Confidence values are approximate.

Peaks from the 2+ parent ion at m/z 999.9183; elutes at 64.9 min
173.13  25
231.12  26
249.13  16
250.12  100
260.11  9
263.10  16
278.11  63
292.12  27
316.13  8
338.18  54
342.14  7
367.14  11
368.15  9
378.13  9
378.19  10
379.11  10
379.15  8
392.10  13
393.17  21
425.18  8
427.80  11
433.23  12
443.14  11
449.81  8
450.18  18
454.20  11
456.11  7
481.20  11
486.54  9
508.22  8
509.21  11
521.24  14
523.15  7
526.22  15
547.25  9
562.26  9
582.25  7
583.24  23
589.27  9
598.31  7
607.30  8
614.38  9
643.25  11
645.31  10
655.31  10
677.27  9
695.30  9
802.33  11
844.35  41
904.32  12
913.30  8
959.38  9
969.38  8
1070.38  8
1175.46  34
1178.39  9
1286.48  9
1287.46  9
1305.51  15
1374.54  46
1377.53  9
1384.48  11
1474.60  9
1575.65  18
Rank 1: NYFTVAQSEDFDEDYR (0.99)
Chemical formula: C88H119N21O33 | Precursor error: -2.9 ppm | Explained intensity: 47% | Backbone bonds with an ion: 9 of 15 | Measured neutral mass: 1997.822 Da
Fragment ions:
int(FT)	249.13
a2	250.12
b2-H2O	260.11
int(DF)	263.10
b2	278.11
y2	338.18
b3	425.18
b4-H2O	508.22
b4-NH3	509.21
b4	526.22
y4	582.25
b5-H2O	607.30
y10-H2O^2	643.25
y6	844.35
y7	959.38
y9	1175.46
y10-NH3	1286.48
y11	1374.54

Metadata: This sample is of Rattus norvegicus origin. Experimental condition: strain: Sprague-Dawley; material: liver tissue. Proteins were digested with trypsin. The mass spectrometer used for acquisition was impact II.